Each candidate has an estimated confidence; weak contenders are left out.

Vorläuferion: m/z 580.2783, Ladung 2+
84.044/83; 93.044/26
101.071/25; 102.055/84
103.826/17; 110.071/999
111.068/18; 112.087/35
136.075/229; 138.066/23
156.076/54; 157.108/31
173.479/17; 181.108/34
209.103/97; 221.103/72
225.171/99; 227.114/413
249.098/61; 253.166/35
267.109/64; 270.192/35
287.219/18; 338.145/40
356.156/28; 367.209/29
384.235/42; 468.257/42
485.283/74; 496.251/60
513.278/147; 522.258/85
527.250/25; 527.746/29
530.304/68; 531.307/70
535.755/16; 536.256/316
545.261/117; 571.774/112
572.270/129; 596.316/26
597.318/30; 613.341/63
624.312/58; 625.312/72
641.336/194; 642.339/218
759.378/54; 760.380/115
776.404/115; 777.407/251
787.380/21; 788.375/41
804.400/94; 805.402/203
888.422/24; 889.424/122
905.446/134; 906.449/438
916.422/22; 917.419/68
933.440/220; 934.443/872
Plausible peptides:
- RLNEQYEHA (99%)
Chemical formula: C49H74N16O17
Calculated monoisotopic mass: 1158.5418 Da
Precursor error: +0.2 ppm
Share of listed intensity explained: 45%
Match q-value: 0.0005
Taxon: Homo sapiens
Measured neutral mass: 1158.542 Da
Residues whose order the peaks leave open: R1-L2
What each peak is:
- 84.044: imm(E-H2O)
- 101.071: imm(Q)
- 102.055: imm(E)
- 110.071: imm(H)
- 112.087: imm(R-NH3)
- 136.075: imm(Y)
- 209.103: y2-H2O
- 227.114: y2
- 253.166: b2-NH3
- 270.192: b2
- 338.145: y3-H2O
- 356.156: y3
- 367.209: b3-NH3
- 384.235: b3
- 485.283: a4
- 496.251: b4-NH3
- 513.278: b4
- 535.755: b8^2
- 613.341: a5
- 624.312: b5-NH3
- 641.336: b5
- 776.404: a6
- 787.380: b6-NH3
- 804.400: b6
- 905.446: a7
- 916.422: b7-NH3
- 933.440: b7

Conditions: The specimen is from Homo sapiens. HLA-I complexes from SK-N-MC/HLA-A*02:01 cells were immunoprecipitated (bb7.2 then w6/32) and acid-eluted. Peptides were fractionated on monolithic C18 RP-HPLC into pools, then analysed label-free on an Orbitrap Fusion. Recorded for this sample: run type: fraction series; strain: SK-N-MC expressing HLA-A*02:01; material: cells; health: Ewing sarcoma; treatment: interferon gamma; dose: 100 IU/mL; time: 24 h; extract: HLA class I peptides (bb7.2 immunoprecipitation); fraction: 10. The analysis was done without digesting the sample with a protease. Measured on Orbitrap Fusion (HCD).